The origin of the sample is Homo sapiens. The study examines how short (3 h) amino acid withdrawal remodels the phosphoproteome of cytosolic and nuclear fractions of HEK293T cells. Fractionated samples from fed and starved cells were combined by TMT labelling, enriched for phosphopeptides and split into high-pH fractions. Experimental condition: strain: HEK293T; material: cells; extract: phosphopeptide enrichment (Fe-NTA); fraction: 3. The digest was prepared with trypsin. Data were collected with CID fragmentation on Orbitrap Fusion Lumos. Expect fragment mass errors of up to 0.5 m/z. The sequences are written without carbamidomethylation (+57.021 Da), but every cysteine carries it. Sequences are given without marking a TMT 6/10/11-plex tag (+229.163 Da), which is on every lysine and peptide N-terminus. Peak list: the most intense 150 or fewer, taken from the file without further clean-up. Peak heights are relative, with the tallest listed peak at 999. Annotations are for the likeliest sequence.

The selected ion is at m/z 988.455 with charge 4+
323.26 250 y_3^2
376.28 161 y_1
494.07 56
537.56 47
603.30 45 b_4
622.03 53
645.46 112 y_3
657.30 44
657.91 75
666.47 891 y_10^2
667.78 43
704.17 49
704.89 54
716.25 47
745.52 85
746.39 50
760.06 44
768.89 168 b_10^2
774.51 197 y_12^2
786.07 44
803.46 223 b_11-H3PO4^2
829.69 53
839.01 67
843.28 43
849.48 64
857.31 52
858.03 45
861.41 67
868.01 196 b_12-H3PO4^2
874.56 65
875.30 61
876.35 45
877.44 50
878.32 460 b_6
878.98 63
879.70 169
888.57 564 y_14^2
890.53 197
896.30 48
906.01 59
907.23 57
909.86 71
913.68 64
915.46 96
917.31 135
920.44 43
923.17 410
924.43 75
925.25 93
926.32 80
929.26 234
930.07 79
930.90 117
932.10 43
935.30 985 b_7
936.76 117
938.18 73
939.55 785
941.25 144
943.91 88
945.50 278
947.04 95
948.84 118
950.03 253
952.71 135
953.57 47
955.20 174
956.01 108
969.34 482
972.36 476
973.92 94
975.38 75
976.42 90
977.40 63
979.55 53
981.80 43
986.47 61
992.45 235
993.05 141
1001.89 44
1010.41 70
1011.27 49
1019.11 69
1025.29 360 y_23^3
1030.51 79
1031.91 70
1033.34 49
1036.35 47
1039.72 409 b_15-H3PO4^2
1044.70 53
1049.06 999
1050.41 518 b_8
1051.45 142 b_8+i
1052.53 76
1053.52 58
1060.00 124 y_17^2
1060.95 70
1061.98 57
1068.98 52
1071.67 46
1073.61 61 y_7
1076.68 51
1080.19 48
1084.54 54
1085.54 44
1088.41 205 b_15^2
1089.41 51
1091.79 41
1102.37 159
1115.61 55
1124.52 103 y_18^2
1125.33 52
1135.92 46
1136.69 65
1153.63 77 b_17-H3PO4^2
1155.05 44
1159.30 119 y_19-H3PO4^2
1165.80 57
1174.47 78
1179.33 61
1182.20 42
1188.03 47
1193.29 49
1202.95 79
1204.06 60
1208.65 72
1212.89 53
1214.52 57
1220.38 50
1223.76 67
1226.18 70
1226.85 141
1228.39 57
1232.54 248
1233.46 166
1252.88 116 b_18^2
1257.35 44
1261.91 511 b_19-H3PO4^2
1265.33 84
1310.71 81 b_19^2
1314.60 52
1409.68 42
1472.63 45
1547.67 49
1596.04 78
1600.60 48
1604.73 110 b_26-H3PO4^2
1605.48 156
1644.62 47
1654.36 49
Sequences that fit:
1. SNTACDGDKES[Phospho]EVEDVETDSGNSPEDLRK (0.95)
Mods: phosphorylation on S11; Molecular formula: C148[13C]12H260N40[15N]3O68PS; Calculated monoisotopic mass: 3949.7981 Da; Matched intensity: 37%; Bond coverage: 14 of 28; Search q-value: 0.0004; From protein: Mesoderm induction early response protein 3 (MIER3, Q7Z3K6); Residues: 146-174; Protein's organism: Homo sapiens; Precursor neutral mass: 3949.791 Da; Order not shown by the fragments: S1-A4, C5-D6, K9-E10, V13-D15, V16-E17, S20-N22, S23-D26, L27-R28